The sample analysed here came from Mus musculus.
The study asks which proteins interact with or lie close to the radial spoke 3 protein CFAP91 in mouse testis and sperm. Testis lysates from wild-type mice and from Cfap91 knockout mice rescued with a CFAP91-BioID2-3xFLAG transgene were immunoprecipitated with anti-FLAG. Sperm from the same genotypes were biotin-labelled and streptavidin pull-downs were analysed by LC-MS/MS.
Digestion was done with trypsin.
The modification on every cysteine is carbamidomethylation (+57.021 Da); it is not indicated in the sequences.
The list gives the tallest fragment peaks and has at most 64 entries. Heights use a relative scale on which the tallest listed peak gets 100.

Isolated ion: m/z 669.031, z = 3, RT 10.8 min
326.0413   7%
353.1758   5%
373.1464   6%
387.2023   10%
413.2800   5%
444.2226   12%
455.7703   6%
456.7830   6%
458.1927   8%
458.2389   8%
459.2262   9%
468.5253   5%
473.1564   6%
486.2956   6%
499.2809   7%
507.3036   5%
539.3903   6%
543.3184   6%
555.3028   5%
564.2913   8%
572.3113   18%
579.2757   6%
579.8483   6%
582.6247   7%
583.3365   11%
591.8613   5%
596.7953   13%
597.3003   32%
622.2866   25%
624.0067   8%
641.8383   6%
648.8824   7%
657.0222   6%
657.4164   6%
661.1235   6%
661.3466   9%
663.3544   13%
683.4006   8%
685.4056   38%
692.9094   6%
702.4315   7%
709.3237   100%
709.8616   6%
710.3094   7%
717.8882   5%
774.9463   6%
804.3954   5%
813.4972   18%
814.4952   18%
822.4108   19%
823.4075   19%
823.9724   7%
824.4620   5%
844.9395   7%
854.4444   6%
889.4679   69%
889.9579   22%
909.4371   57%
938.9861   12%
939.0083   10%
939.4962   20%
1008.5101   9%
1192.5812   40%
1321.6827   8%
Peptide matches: {"KVACLIKPSVSISFNGER": 0.99}
Modified residues: only the fixed ones
Cleavages seen: 11 of 17
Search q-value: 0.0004
Identified fragments: y5 at 622.2866, y6 at 709.3237, y7 at 822.4108, y8 at 909.4371, y9 at 1008.5101, y11 at 1192.5812, y11++ at 596.7953, y16++ at 889.4679, y17++ at 939.0083, b5 at 572.3113, b6 at 685.4056, b7 at 813.4972, b8++ at 455.7703, b12++ at 648.8824, y4-NH3 at 458.1927, y7-H2O at 804.3954, y15-H2O++ at 844.9395, b5-NH3 at 555.3028, b11-H2O++ at 583.3365, b13-H2O++ at 683.4006, p-NH3+++ at 663.3544, int(CLI) at 387.2023, int(VACL) at 444.2226, int(ACLI) at 458.2389, b7 isotope at 814.4952, y7 isotope at 823.4075